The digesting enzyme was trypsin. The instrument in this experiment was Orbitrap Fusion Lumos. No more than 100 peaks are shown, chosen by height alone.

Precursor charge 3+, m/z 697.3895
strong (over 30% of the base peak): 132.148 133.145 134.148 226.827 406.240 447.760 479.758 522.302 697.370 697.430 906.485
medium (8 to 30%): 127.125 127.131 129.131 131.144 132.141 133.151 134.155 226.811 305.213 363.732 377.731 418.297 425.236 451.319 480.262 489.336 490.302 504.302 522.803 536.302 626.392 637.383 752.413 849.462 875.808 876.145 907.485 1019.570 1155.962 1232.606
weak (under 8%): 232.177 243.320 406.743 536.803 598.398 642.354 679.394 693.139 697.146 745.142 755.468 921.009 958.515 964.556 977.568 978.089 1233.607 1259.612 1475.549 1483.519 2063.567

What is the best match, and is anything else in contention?
(+304.21)-LAHQGM(+15.99)ILGPDGEK(+304.21) [0.99]

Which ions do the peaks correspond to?
ion	m/z
y(1) +K(+304.21)	451.319
y(3) +GE	637.383
y(4) +D	752.413
y(5) +P	849.462
y(5)^2+	425.236
y(6) +G	906.485
y(7) +L	1019.570
b(1) +(+304.21)-L	418.297
b(2) +A	489.336
b(3) +H	626.392
b(4)^2+ +Q	377.731
b(5)^2+ +G	406.240
b(6) +M(+15.99)	958.515
b(6)^2+	479.758
b(7)^2+ +I	536.302
a(3)	598.398
intact tag	305.213
reporter ion	127.125
reporter ion	127.131
reporter ion	129.131
reporter ion	131.144
reporter ion	132.141
reporter ion	132.148
reporter ion	133.145
reporter ion	133.151
reporter ion	134.148
reporter ion	134.155
b(5)^2+ 13C	406.743
b(6)^2+ 13C	480.262
b(7)^2+ 13C	536.803
y(6) 13C	907.485

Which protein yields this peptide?
Leucine--tRNA ligase (leuS, Q6MQU3), residues 556 to 569.

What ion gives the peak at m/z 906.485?
m/z 906.485 corresponds to y(6), i.e. the last 6 residues (GPDGEK), charge 1+.